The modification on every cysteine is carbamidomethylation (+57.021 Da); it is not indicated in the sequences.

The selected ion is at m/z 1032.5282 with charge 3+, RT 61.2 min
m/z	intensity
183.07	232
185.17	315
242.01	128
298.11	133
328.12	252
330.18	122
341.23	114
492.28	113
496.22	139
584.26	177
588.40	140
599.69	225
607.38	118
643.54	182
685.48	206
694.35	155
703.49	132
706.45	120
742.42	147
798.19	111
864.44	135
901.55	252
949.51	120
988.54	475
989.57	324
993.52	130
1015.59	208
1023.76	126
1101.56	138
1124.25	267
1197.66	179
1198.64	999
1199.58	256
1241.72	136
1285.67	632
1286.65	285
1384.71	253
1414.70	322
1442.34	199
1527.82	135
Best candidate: VIDPVTGK(+8.01)PCAGTTYLESPLSSETTQLSK(+8.01)
Confidence: near certain
Mods: a heavy SILAC label on K8 and a heavy SILAC label on K29
Chemical formula: C121[13C]12H219N29[15N]4O48S
Mass error: -2.8 ppm
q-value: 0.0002
Protein match: Small ribosomal subunit protein uS17m (MRPS17, Q9Y2R5)
Protein positions: 91-119
Species: Homo sapiens
Observed mass: 3094.563 Da
Residues the ladder does not order: V1-I2, P4-T14, S22-E23, T25-K29
Fragment ions: y5 at 584.26, y6 +T at 685.48, y8 +SE at 901.55, y9 +S at 988.54, y10 +L at 1101.56, y11 +P at 1198.64, y12 +S at 1285.67, y12 2+ at 643.54, y13 +E at 1414.70, y14 +L at 1527.82, y26 2+ at 1384.71, y27 2+ +D at 1442.34, b3 +VID at 328.12, b14 2+ at 703.49, b18 2+ at 949.51, b6-H2O at 607.38, b14-H2O 2+ at 694.35, a2 at 185.17, y2 or y4 2+ at 242.01, y9 iso1 at 989.57, y11 iso1 at 1199.58

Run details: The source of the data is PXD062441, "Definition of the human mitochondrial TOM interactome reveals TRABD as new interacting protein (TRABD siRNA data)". Sample organism: Homo sapiens. Proteolysis: trypsin. The measurements used Orbitrap Ascend as the mass spectrometer and HCD for fragmentation. Fragment masses are of low resolution, good to about 0.5 m/z.